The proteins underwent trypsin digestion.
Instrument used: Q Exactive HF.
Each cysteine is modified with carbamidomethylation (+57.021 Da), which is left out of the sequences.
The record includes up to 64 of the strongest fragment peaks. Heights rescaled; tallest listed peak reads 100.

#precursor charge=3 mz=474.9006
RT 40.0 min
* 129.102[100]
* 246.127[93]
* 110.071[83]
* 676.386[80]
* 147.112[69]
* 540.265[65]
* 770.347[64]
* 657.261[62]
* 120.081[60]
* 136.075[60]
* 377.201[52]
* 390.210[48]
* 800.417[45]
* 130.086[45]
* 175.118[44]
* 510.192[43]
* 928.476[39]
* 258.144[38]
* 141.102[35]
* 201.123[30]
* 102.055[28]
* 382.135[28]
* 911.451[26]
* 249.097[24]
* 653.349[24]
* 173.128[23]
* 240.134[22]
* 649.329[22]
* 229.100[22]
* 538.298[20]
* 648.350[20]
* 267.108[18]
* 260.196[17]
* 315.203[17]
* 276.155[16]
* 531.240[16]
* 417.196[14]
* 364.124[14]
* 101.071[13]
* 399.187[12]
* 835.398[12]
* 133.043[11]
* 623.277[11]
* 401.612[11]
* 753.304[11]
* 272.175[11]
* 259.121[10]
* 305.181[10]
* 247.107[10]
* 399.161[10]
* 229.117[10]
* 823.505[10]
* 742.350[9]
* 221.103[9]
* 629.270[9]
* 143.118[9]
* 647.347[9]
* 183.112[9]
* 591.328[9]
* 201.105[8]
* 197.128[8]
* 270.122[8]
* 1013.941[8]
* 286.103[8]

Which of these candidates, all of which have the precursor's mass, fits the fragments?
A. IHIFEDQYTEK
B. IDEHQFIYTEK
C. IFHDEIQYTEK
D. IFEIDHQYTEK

Best fit: B
Matched b and y ions by option: 4 for A, 10 for B, 4 for C and 5 for D.

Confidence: 99%
Fragment matches: 101.071: immonium Q | 102.055: immonium E | 110.071: immonium H | 120.081: immonium F | 129.102: y1-H2O | 130.086: y1-NH3 | 136.075: immonium Y | 147.112: y1 | 201.123: a2 | 229.117: b2 | 249.097: internal EH-H2O | 258.144: y2-H2O | 267.108: internal EH | 276.155: y2 | 364.124: internal DEH-H2O | 377.201: y3 | 382.135: internal DEH | 510.192: internal DEHQ | 540.265: y4 | 623.277: b5 | 653.349: y5 | 742.350: a6 | 770.347: b6 | 800.417: y6 | 911.451: y7-NH3 | 928.476: y7